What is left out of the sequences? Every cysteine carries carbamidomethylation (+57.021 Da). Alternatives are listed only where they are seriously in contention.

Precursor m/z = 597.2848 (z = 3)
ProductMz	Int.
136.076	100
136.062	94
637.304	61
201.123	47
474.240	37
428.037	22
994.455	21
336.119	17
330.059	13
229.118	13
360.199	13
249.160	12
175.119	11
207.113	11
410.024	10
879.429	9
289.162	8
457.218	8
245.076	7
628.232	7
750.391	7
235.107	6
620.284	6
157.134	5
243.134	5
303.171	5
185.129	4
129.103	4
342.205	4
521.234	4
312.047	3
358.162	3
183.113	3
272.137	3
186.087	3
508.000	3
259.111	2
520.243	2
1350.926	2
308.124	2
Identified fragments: 136.076 [imm Y] | 157.134 [internal IA-28] | 175.119 [y1] | 185.129 [internal IA] | 186.087 [internal NA] | 201.123 [internal ID-28] | 207.113 [internal AY-28] | 229.118 [internal ID] | 235.107 [internal AY] | 243.134 [internal EL] | 245.076 [internal DE] | 272.137 [y2-17] | 289.162 [y2] | 308.124 [a3] | 336.119 [b3] | 358.162 [internal IDE] | 360.199 [y3] | 457.218 [y4-17] | 474.240 [y4] | 520.243 [b5] | 620.284 [y5-17] | 637.304 [y5] | 750.391 [y6] | 879.429 [y7] | 994.455 [y8]
Best match: DGYIAYIDELYNANR, probability 99%
Elemental formula: C80H116N20O27
Intensity explained: 68%
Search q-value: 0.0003
Stretches of unproven order: D1-Y3, I4-A5, Y6-I7

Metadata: Enzyme: trypsin.